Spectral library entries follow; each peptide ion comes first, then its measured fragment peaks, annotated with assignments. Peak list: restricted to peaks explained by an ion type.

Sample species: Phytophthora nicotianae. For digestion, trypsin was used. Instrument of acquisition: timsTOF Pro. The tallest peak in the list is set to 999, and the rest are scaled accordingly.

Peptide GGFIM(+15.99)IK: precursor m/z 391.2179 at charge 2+
260.198 62 y(2)
343.235 62 y(3)-64
374.212 13 int IM(+15.99)I
407.233 350 y(3)
456.322 418 y(4)-64
520.319 999 y(4)
603.387 277 y(5)-64
667.387 332 y(5)
724.409 24 y(6)
Chance of being right: 99%

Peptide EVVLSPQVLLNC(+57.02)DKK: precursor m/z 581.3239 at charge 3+
226.121 12 int PQ
275.208 16 y(2)
310.180 23 b(3)-18
389.199 12 y(6)^2
412.219 41 int SPQV
423.254 24 b(4)-18
438.272 37 int PQVL
510.295 19 b(5)-18
625.360 27 b(6)
642.343 19 y(11)-18^2
642.840 31 y(11)-17^2
651.349 558 y(11)^2
664.312 132 y(5)
777.397 179 y(6)
852.487 17 b(8)
890.479 315 y(7)
989.539 154 y(8)
1100.578 69 y(9)-17
1117.606 32 y(9)
1197.617 27 y(10)-17
1214.665 999 y(10)
1284.666 24 y(11)-17
1301.676 15 y(11)
1414.782 679 y(12)
1513.844 654 y(13)
Chance of being right: 99%

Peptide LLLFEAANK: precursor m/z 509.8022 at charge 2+
261.158 22 y(2)
277.122 10 int FE
332.195 50 y(3)
348.157 24 int FEA
390.202 15 int LFE
403.230 57 y(4)
514.264 14 y(5)-18
532.274 187 y(5)
662.319 14 y(6)-17
679.343 584 y(6)
687.418 15 b(6)
775.391 65 y(7)-17
792.428 999 y(7)
905.517 229 y(8)
Chance of being right: 99%

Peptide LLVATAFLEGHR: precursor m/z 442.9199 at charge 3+
227.176 79 b(2)
312.175 45 y(2)
415.222 22 y(7)^2
465.747 100 y(8)^2
480.234 116 y(4)-18
498.244 202 y(4)
607.350 66 y(11)^2
611.328 999 y(5)
758.392 565 y(6)
829.440 713 y(7)
930.483 286 y(8)
984.484 31 y(9)-17
1001.509 803 y(9)
1100.594 390 y(10)
Chance of being right: 90%